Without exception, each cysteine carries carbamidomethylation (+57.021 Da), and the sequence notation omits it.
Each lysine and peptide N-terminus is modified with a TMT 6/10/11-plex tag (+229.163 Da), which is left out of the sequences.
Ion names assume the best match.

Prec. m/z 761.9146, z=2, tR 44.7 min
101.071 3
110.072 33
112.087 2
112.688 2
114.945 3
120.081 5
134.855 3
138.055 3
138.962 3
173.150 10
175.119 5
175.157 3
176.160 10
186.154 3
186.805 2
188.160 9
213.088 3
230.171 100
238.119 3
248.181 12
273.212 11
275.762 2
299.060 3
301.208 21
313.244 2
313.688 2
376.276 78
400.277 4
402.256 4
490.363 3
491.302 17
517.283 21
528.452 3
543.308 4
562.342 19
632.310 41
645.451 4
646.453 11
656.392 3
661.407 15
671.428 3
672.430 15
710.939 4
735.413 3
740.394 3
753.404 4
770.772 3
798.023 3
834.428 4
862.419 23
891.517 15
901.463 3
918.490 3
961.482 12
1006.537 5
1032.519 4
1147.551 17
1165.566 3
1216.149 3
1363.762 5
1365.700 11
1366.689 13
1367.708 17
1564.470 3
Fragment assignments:
* 376.276 = y1 +K
* 491.302 = y2 +D
* 562.342 = y3 +A
* 661.407 = y4 +V
* 891.517 = y6 +MV
* 1006.537 = y7 +D
* 301.208 = b1 +A
* 402.256 = b2 +T
* 517.283 = b3 +D
* 632.310 = b4 +D
* 862.419 = b6 +MV
* 961.482 = b7 +V
* 1032.519 = b8 +A
* 1147.551 = b9 +D
* 273.212 = a1
* 834.428 = a6
* 753.404 = p-NH3^2
* 230.171 = tag ion
Peptide candidates:
1. ATDDMVVADK [very high]
Modifications: only the fixed ones; Molecular formula: C59[13C]8H113N13[15N]2O22S; Precursor mass error: +2.1 ppm; Share of listed intensity explained: 62%; Backbone bonds with an ion: 8 of 9; From protein: Proteasome subunit beta (PSMB10, I3K0G8); Position in protein: 75-84; Protein's organism: Oreochromis niloticus; Order not shown by the fragments: M5-V6

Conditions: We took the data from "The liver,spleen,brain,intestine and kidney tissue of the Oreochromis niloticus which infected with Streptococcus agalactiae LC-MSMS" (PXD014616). Sample origin: Oreochromis niloticus niloticus. Cleavage enzyme: trypsin. Setup: Q Exactive, HCD.